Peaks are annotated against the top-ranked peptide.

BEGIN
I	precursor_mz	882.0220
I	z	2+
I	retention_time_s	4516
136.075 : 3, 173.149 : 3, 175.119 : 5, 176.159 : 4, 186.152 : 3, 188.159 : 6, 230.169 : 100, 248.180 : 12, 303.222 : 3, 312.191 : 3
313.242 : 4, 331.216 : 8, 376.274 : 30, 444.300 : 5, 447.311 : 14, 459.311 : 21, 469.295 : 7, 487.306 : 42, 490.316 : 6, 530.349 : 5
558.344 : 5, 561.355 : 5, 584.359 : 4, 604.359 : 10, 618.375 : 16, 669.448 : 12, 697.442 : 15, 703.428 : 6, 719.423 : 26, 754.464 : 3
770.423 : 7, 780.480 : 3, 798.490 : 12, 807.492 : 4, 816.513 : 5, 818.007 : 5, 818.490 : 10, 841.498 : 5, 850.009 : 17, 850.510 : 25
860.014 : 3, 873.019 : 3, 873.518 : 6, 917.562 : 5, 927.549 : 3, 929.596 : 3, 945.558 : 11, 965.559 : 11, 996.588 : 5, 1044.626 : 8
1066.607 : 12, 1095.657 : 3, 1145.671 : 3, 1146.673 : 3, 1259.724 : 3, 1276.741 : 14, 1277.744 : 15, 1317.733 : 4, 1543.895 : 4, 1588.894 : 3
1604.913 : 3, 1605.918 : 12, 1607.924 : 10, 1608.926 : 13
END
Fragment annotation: y(1) (376.27); y(2) (447.31); y(3) (561.36); y(4) (618.38); y(5) (719.42); y(6) (818.49); y(7) (965.56); y(8) (1066.61); y(10) (1276.74); b(2) (487.31); b(3) (584.36); b(4) (697.44); b(5) (798.49); b(6) (945.56); b(7) (1044.63); b(8) (1145.67); y(10)-NH3 (1259.72); b(2)-H2O (469.30); b(5)-H2O (780.48); b(6)-H2O (927.55); a(2) (459.31); a(4) (669.45); a(6) (917.56); precursor-H2O(2+) (873.02); precursor-NH3(2+) (873.52); int. PIT (312.19); whole tag (230.17); b(8) M+1 (1146.67); y(10) M+1 (1277.74)
Sequence: (+42.01)-SK(+229.16)PITFVTGNAK(+229.16)
Probability: 99%
Runners-up: none in contention
Monoisotopic mass: 1762.0395 Da | Share of listed intensity explained: 65% | Bond coverage: 10 of 11 | Protein: Inosine triphosphate pyrophosphatase (CG8891, Q9VMW7) | Position in protein: 2-13 | Measured neutral mass: 1762.029 Da | Order not shown by the fragments: S1-K2

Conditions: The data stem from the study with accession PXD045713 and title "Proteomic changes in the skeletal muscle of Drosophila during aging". The biological source of the sample is Drosophila melanogaster. Sample details: run type: fraction series; strain: w1118; material: thorax (skeletal muscle), male; mixed conditions: age 1 week and 8 weeks; fraction: 3. Proteolytic enzyme: trypsin. Peptides were fragmented with HCD and the spectra were recorded on Orbitrap Fusion.